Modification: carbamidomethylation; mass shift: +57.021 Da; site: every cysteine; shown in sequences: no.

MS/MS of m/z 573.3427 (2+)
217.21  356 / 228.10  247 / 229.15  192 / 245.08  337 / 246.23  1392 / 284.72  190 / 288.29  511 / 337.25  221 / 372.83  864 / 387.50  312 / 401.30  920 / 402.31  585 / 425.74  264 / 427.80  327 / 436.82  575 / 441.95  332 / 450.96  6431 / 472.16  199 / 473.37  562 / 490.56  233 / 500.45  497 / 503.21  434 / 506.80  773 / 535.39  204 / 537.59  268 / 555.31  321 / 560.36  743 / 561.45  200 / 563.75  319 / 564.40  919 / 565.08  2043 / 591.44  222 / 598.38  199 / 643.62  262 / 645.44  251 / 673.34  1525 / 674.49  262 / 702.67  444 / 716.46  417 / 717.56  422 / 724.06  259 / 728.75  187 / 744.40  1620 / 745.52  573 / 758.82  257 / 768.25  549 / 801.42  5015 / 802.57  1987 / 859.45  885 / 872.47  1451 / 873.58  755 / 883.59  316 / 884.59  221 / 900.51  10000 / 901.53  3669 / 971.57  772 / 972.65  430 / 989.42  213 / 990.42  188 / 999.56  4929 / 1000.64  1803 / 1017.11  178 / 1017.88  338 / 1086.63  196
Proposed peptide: RGAAFGLAGVVK
ID confidence: 99%
Mods: none; Molecular formula: C52H88N16O13; Precursor mass error: -0.7 ppm; Intensity explained: 74%; Bonds covered: 7 of 11; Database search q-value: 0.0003; Measured neutral mass: 1144.671 Da; Residues whose order the peaks leave open: R1-F5
Labelled peaks:
246.23  y2
372.83  b8++
401.30  b9++
402.31  y4
450.96  b10++
473.37  y5
503.21  b5
560.36  b6
561.45  b6 isotope
564.40  prec-H2O++
673.34  b7
674.49  b7 isotope
716.46  a8
744.40  b8
745.52  b8 isotope
801.42  b9
802.57  b9 isotope
872.47  a10
900.51  b10
901.53  b10 isotope
999.56  b11
1000.64  b11 isotope

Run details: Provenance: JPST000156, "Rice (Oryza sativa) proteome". Sample source (organism): Oryza sativa. The sample: material: undifferentiated cultured cells; extract: tryptic digest. The proteins were cleaved with trypsin. Spectra were acquired on LTQ Orbitrap. MS2 resolution: low (0.5 m/z tolerance).